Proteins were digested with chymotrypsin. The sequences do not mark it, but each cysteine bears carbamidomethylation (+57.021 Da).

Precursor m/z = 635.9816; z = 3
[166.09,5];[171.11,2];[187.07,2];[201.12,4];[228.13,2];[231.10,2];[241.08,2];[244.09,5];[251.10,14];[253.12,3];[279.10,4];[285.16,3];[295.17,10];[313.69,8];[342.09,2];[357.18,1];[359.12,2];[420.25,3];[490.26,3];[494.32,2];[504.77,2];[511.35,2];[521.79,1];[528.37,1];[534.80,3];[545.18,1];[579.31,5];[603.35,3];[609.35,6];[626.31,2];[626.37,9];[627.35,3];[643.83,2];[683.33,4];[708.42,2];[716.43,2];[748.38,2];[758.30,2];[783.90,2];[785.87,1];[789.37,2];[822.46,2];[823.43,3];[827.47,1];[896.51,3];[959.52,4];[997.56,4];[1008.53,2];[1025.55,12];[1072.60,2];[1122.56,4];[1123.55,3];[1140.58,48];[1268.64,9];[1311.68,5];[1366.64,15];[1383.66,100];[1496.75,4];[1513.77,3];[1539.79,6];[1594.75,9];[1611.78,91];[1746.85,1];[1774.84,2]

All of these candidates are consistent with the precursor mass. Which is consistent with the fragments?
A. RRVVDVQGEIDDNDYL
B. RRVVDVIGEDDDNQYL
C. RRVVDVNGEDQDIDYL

Candidate C. Matches (b and y ions) = 7 for A, 6 for B and 13 for C.

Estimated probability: 0.99
Labelled peaks: 187.07 int. GE, 244.09 int. DQ, 251.10 int. DY-CO, 279.10 int. DY, 295.17 y2, 313.69 b5++, 357.18 int. QDI, 359.12 int. DQD, 420.25 b7++, 494.32 b4-NH3, 504.77 b9-NH3++, 511.35 b4, 609.35 b5-NH3, 626.31 b11-NH3++, 626.37 b5, 683.33 b12-H2O++, 708.42 b6-NH3, 822.46 b7-NH3, 896.51 b8, 997.56 a9, 1008.53 b9-NH3, 1025.55 b9, 1122.56 b10-H2O, 1123.55 b10-NH3, 1140.58 b10, 1268.64 b11, 1366.64 b12-NH3, 1383.66 b12, 1496.75 b13, 1594.75 b14-NH3, 1611.78 b14, 1746.85 a15, 1774.84 b15